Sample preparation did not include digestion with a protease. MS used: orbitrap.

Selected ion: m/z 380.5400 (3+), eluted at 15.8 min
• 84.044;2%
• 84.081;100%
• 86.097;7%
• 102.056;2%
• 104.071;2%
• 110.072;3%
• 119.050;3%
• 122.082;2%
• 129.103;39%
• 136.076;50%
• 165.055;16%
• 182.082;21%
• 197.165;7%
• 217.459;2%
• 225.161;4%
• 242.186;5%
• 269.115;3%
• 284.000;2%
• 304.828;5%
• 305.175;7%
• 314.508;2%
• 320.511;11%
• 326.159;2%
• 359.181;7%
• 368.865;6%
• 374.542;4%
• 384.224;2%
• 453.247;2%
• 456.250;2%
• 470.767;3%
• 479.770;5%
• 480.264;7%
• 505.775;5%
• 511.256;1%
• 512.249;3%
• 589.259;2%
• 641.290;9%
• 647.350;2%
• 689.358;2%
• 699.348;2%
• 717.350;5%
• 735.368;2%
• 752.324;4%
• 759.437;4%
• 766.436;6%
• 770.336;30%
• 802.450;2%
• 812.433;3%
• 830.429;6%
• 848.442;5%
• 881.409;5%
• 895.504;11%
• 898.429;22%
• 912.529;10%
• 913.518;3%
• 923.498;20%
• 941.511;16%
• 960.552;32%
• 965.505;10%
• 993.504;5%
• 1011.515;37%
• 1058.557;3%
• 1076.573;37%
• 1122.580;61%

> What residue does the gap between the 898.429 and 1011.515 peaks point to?
The match is leucine or isoleucine (L/I): gap 113.086, residue mass 113.084.

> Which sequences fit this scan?
KLKEERSSY (very strong, 99%)

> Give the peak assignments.
84.04 (Imm-E-H2O), 84.08 (Imm-K-NH3), 86.10 (Imm-L/I), 102.06 (Imm-E), 136.08 (Imm-Y), 182.08 (y1), 225.16 (b2-NH3), 242.19 (b2), 269.12 (y2), 374.54 (parent-H2O^3+), 384.22 (b6-NH3^2+), 470.77 (b8-H2O^2+), 479.77 (b8^2+), 512.25 (y4), 641.29 (y5), 752.32 (y6-H2O), 770.34 (y6), 881.41 (y7-NH3), 898.43 (y7), 941.51 (b8-NH3), 993.50 (y8-H2O), 1011.52 (y8)

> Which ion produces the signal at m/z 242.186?
The ion observed at m/z 242.186 is b2. It represents the first 2 residues (KL), charge 1+.

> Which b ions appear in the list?
b2 and b8.

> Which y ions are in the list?
y1, y2, y4, y5, y6, y7 and y8.

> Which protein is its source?
Structural maintenance of chromosomes protein 2 (SMC2, O95347), residues 209 to 217.